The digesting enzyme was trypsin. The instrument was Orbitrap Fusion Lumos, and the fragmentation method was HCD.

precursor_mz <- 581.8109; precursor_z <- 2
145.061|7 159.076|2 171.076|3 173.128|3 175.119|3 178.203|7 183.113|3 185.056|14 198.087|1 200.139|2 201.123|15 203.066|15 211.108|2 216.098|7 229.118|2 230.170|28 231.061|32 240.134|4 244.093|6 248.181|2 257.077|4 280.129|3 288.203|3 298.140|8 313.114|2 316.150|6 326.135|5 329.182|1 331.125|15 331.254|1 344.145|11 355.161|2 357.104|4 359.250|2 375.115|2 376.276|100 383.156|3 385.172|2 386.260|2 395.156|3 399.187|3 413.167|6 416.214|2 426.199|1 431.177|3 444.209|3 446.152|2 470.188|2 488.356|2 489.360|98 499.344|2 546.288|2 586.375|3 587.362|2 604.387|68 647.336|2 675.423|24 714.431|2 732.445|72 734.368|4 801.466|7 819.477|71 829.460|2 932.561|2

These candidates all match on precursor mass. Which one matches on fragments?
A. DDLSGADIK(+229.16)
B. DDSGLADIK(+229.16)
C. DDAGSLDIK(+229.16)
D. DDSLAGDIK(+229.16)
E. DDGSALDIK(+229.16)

Chosen: A (DDLSGADIK(+229.16)).

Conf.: 99%
Interpreted peaks:
mz,ion
376.276,y1
489.360,y2
604.387,y3
675.423,y4
732.445,y5
819.477,y6
932.561,y7
231.061,b2
344.145,b3
431.177,b4
359.250,y1-NH3
586.375,y3-H2O
587.362,y3-NH3
714.431,y5-H2O
801.466,y6-H2O
326.135,b3-H2O
413.167,b4-H2O
470.188,b5-H2O
203.066,a2
316.150,a3
145.061,int(SG)
173.128,int(LS-CO)
183.113,int(LS-H2O)
198.087,int(SGA-H2O)
201.123,int(LS)
216.098,int(SGA)
229.118,int(DL)
244.093,int(GAD)
329.182,int(LSGA)
331.125,int(SGAD)
230.170,tag ion